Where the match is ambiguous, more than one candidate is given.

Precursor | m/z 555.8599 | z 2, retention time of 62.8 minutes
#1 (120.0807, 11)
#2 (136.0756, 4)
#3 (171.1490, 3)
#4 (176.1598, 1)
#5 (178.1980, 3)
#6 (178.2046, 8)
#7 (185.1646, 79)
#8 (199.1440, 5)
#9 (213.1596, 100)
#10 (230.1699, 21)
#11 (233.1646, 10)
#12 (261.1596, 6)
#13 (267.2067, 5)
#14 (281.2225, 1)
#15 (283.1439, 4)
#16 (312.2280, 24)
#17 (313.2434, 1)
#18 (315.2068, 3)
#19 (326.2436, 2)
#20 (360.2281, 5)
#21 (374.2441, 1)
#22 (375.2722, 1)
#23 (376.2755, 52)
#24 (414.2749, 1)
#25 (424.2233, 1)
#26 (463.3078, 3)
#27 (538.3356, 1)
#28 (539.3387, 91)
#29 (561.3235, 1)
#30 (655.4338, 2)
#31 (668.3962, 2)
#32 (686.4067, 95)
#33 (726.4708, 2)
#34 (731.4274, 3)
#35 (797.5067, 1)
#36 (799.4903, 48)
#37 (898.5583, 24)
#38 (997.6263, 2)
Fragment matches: y1 +K[TMT6plex] (376.2755) | y2 +Y (539.3387) | y3 +F (686.4067) | y4 +L (799.4903) | y5 +V (898.5583) | y6 +V (997.6263) | b2 +IV (213.1596) | b3 +V (312.2280) | y3-H2O (668.3962) | a2 (185.1646) | internal VV-CO (171.1490) | internal VV (199.1440) | internal LF-CO (233.1646) | internal LF (261.1596) | internal VLF (360.2281) | internal LFY (424.2233) | F immonium (120.0807) | Y immonium (136.0756) | tag ion (230.1699)
Putative peptide: IVVLFYK[TMT6plex] (99%)
Mods: a TMT 6/10/11-plex tag on K7
Chemical formula: C54[13C]4H92N9[15N]O11
Calculated mass: 1109.7052 Da
Matched intensity: 93%
Bonds covered: 6 of 6
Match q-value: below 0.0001
Order not fixed by the main ion series: none

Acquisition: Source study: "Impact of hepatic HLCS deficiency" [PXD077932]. This one is from Mus musculus. Study of how liver-specific loss of the biotin ligase Hlcs, which removes all biotin-dependent carboxylation, changes the liver proteome. Livers of 24 h fasted Hlcs floxed mice injected with eGFP (control) or iCre virus were pooled in one TMT 10-plex set and fractionated into 24 fractions. The proteins had been digested by trypsin. Spectra were recorded on Orbitrap Fusion Lumos using HCD fragmentation.